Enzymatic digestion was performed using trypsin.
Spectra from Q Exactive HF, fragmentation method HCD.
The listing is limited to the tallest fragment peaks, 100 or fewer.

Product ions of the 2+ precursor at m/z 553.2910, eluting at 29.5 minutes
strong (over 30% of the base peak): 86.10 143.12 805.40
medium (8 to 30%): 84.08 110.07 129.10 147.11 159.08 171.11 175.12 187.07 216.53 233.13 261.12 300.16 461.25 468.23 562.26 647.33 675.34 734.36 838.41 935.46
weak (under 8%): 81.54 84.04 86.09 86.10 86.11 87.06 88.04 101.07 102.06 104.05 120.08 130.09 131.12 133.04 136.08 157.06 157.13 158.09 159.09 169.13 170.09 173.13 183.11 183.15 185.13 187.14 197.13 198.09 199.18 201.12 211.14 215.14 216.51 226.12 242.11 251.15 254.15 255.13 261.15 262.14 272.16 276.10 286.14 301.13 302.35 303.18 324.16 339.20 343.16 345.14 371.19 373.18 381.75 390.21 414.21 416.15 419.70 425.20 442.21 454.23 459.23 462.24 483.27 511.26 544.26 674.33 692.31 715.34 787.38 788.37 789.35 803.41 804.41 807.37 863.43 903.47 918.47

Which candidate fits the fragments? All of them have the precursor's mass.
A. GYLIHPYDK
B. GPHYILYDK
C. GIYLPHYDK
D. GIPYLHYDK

D, which is GIPYLHYDK. Matched b and y ion counts: 3 for A, 3 for B, 7 for C and 10 for D.

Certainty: high
Peak assignments:
| m/z | ion |
|---|---|
| 86.10 | immonium L/I |
| 143.12 | a2 |
| 468.23 | y7²⁺ |
| 129.10 | y1-H2O |
| 233.13 | internal PY-CO |
| 675.34 | y5 |
| 935.46 | y7 |
| 84.08 | immonium K-NH3 |
| 838.41 | y6 |
| 147.11 | y1 |
| 110.07 | immonium H |
| 261.12 | internal PY |
| 171.11 | b2 |
| 562.26 | y4 |
| 425.20 | y3 |
| 130.09 | y1-NH3 |
| 136.08 | immonium Y |
| 511.26 | internal PYLH |
| 183.15 | internal IP-CO |
| 789.35 | internal PYLHYD |
| 262.14 | y2 |
| 414.21 | internal YLH |
| 459.23 | y7-H2O²⁺ |
| 301.13 | internal HY |
| 251.15 | internal LH |
| 211.14 | internal IP |
| 419.70 | y6²⁺ |
| 88.04 | immonium D |
| 674.33 | internal PYLHY |
| 416.15 | internal HYD |
Likely interfering peptide: DAIASWASQR, charge 2, m/z 552.78; its peaks: y1 175.12, b2 187.07, b3 300.16, y2 303.18, b4 371.19, y3 390.21, y4 461.25, y5 647.33, b7 715.34, y6 734.36, y7 805.40, y8 918.47